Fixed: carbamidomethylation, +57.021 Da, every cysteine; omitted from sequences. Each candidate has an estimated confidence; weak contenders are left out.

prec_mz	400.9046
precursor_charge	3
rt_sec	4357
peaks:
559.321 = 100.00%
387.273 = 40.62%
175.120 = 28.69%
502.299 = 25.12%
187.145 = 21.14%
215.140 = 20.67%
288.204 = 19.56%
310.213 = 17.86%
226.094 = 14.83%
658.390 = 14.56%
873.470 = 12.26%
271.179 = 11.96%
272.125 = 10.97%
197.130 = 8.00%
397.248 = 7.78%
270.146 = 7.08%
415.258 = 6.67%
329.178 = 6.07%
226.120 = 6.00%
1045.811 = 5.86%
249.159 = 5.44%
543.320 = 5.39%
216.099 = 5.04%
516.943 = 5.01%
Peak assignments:
175.120: y(1)
187.145: a(2)
197.130: b(2)-H2O
215.140: b(2)
216.099: int. SQ
271.179: y(2)-NH3
272.125: int. VGD
288.204: y(2)
310.213: b(3)-H2O
387.273: y(3)
397.248: b(4)-H2O
415.258: b(4)
502.299: y(4)
543.320: b(5)
559.321: y(5)
658.390: y(6)
Candidate: ITLSQVGDVIR (99%)
Chemical formula: C52H93N15O17 | Calculated monoisotopic mass: 1199.6874 Da | Intensity explained: 85% | Protein: Calglandulin (MYL1, A0A6J0SRC1) | Taxon: Pogona vitticeps | Precursor neutral mass: 1199.692 Da

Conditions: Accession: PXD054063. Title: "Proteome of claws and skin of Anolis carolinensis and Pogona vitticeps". Species in the dataset: Anolis carolinensis and Pogona vitticeps. Sample conditions: material: back skin. enzyme=trypsin. MS2 spectra: HCD, acquired on Orbitrap Exploris 480.